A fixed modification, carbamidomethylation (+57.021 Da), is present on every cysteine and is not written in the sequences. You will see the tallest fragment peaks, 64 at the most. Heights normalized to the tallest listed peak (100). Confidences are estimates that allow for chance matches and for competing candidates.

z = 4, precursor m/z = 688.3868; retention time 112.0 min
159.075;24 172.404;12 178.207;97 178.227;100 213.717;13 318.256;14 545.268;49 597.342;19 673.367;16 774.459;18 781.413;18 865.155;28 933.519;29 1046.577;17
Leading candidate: SAANLEYLKNVLLQFIFLKPGSER (fairly confident)
Chemical formula: C128H204N32O35; Monoisotopic mass: 2749.5167 Da; Precursor mass error: +0.5 ppm; Backbone bonds with an ion: 6 of 23; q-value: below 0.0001
Ion assignments: 159.08 is b2; 545.27 is y5; 597.34 is y10++; 673.37 is y6; 774.46 is y13++; 933.52 is y8

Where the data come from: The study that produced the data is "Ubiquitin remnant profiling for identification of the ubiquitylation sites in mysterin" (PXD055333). This one is from Homo sapiens. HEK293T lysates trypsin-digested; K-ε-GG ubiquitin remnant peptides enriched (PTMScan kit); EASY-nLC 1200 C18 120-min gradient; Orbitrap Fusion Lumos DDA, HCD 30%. The sample: strain: HEK293T; material: cells; genotype: mysterin RING finger and RZ finger mutant (H4014N/H4509A) overexpression; extract: K-ε-GG ubiquitin remnant peptide enrichment. For digestion, trypsin was used. Which instrument and fragmentation? Orbitrap Fusion Lumos and HCD.